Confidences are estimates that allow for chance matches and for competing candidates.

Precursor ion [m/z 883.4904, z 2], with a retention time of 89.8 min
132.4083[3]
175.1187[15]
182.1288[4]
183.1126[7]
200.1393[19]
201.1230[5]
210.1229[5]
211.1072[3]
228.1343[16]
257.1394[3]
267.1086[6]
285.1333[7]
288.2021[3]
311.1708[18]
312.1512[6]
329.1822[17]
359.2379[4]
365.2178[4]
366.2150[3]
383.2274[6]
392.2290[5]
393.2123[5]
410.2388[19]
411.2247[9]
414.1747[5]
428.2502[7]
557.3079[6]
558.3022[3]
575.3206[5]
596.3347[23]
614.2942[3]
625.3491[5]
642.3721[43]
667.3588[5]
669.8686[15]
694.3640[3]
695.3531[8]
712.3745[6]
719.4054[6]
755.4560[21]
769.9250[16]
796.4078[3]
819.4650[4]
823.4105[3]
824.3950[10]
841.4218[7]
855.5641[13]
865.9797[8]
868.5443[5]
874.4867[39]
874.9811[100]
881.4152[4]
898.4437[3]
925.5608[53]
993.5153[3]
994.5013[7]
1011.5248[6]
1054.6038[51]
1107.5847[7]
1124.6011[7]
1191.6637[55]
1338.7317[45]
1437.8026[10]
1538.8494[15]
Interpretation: QVTVFHEGILPWALR 0.99
PTMs: none
Molecular formula: C84H128N22O20
Calculated mass: 1764.9675 Da
Precursor mass error: -0.7 ppm
Matched intensity: 91%
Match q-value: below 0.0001
Protein match: Cobaltochelatase subunit CobS (Pden_2189, A1B437)
Organism: Paracoccus denitrificans
Residues the ladder does not order: P11-W12
Peak labels:
y1+	175.1187
y2+	288.2021
y3+	359.2379
y5+	642.3721
y6+	755.4560
y7+	868.5443
y8+	925.5608
y9+	1054.6038
y10+	1191.6637
y10++	596.3347
y11+	1338.7317
y11++	669.8686
y12+	1437.8026
y12++	719.4054
y13+	1538.8494
y13++	769.9250
y14++	819.4650
b2+	228.1343
b3+	329.1822
b4+	428.2502
b5+	575.3206
b6+	712.3745
b7+	841.4218
b8+	898.4437
b9+	1011.5248
b10+	1124.6011
y5-NH3+	625.3491
b2-H2O+	210.1229
b2-NH3+	211.1072
b3-H2O+	311.1708
b4-H2O+	410.2388
b4-NH3+	411.2247
b5-H2O+	557.3079
b6-H2O+	694.3640
b6-NH3+	695.3531
b7-H2O+	823.4105
b7-NH3+	824.3950
b8-NH3+	881.4152
b9-H2O+	993.5153
b9-NH3+	994.5013
b10-NH3+	1107.5847
a2+	200.1393
prec-H2O++	874.4867
prec-NH3++	874.9811
VT-H2O internal	183.1126
VT internal	201.1230
FH-CO internal	257.1394
HE internal	267.1086
FH internal	285.1333
FHE internal	414.1747

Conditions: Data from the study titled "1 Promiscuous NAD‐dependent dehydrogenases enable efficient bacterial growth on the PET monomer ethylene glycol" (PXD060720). Sample organism: Paracoccus denitrificans SD1. The sample: material: cells. Peptides were generated by digestion with trypsin. MS/MS on Orbitrap Exploris 480, fragmentation by HCD.